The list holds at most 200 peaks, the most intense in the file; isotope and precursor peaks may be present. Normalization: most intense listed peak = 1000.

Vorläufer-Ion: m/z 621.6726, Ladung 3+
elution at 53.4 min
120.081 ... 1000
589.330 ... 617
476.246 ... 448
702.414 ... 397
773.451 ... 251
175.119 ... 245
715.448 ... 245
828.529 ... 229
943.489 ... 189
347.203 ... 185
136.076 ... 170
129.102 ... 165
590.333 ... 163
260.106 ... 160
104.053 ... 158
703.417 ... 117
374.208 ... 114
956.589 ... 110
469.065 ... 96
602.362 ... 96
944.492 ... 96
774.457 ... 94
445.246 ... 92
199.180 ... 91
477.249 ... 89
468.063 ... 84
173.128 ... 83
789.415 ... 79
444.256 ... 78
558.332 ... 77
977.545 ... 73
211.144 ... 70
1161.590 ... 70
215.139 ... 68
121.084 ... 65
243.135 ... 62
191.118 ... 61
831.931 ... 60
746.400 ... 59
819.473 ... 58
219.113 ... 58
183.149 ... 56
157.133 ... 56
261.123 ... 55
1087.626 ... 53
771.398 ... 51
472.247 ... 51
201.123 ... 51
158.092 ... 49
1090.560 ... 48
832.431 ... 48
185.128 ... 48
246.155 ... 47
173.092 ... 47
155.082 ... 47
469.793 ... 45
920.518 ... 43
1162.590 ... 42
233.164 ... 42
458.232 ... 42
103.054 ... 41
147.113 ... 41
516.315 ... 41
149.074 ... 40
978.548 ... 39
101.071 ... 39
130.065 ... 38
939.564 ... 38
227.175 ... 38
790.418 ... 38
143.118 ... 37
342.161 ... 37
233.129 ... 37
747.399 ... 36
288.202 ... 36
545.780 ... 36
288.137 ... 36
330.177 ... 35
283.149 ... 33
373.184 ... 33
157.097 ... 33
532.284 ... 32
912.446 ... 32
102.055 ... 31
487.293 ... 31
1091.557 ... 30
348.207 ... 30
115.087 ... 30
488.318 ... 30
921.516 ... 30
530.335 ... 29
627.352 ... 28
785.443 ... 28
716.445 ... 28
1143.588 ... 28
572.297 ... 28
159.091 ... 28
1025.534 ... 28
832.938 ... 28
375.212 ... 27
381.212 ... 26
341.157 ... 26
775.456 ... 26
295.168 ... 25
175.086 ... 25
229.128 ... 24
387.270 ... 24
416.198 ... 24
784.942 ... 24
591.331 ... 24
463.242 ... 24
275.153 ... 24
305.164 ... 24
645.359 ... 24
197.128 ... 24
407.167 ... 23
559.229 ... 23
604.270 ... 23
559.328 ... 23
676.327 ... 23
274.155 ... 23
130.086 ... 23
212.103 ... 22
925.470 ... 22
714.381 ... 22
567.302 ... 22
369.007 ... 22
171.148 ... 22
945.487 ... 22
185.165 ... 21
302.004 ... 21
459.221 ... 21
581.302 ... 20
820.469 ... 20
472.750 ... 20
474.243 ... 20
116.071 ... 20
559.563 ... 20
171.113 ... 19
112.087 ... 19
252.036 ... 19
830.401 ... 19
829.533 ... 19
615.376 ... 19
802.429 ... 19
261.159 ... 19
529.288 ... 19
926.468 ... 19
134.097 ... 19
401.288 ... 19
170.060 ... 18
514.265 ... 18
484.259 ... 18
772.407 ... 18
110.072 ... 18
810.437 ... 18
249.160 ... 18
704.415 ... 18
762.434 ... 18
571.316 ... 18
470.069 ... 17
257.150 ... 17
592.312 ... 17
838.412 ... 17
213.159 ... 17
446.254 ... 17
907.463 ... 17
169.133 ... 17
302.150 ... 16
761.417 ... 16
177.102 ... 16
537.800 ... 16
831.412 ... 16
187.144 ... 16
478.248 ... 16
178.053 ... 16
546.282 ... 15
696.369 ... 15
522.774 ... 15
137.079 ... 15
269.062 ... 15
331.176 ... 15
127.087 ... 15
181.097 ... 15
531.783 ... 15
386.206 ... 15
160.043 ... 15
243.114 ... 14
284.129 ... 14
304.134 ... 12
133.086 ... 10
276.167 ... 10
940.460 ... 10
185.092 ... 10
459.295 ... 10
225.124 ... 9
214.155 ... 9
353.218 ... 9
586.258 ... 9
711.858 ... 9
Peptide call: LPYLASSGPGFALLETAR (confidence 99%)
Mods: none
Calculated mass: 1861.9938 Da
Mass error: +1.2 ppm
Share of listed intensity explained: 61%
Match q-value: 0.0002
From protein: Uncharacterized protein LOC104234896 (LOC104234896, A0A1U7XK25)
Position in protein: 285-302
Neutral mass: 1861.996 Da
Residues the ladder does not order: L1-P2, S7-G8
Assigned peaks:
imm E	102.055
imm R-NH3	112.087
imm F	120.081
imm F iso1	121.084
internal GP-CO	127.087
imm Y	136.076
imm Y iso1	137.079
internal GP	155.082
internal LA-CO	157.133
y1-NH3+	158.092
internal TA	173.092
y1+	175.119
a2+	183.149
internal LA	185.128
internal FA-CO	191.118
internal LL-CO	199.180
b2+	211.144
internal GPG	212.103
internal LE-CO	215.139
internal FA	219.113
internal LE-H2O	225.124
internal LL	227.175
y2-NH3+	229.128
internal PY-CO	233.129
internal LE	243.135
y2+	246.155
internal PY	261.123
y5++	295.168
internal PGF	302.150
y3-NH3+	330.177
y3+	347.203
y3+ iso1	348.207
internal PGFA	373.184
b3+	374.208
b3+ iso1	375.212
internal PYLA	445.246
internal PYLA iso1	446.254
y4-H2O+	458.232
y4-NH3+	459.221
a4+	459.295
y4+	476.246
y4+ iso1	477.249
y4+ iso2	478.248
b4+	487.293
y10-NH3++	529.288
a5+	530.335
y10++	537.800
b5+	558.332
y5-H2O+	571.316
y5+	589.330
y5+ iso1	590.333
y5+ iso2	591.331
b6-H2O+	627.352
b6+	645.359
y6+	702.414
y6+ iso1	703.417
y6+ iso2	704.415
b7-H2O+	714.381
a8+	761.417
b8-H2O+	771.398
b8-H2O+ iso1	772.407
y7+	773.451
y7+ iso1	774.457
y7+ iso2	775.456
b8+	789.415
b8+ iso1	790.418
y8+	920.518
y8+ iso1	921.516
b10-H2O+	925.470
b10-H2O+ iso1	926.468
b10+	943.489
b10+ iso1	944.492
b10+ iso2	945.487
y9+	977.545
y9+ iso1	978.548
b11+	1090.560
b11+ iso1	1091.557
b12-H2O+	1143.588
b12+	1161.590
b12+ iso1	1162.590

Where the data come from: The sample originates from Nicotiana benthamiana. Conditions of this sample: material: leaf GFP affinity capture eluate; extract: GFP-Trap pull-down, in-gel trypsin digest. Enzymatic digestion was performed using trypsin. What were the spectra measured on? Q Exactive.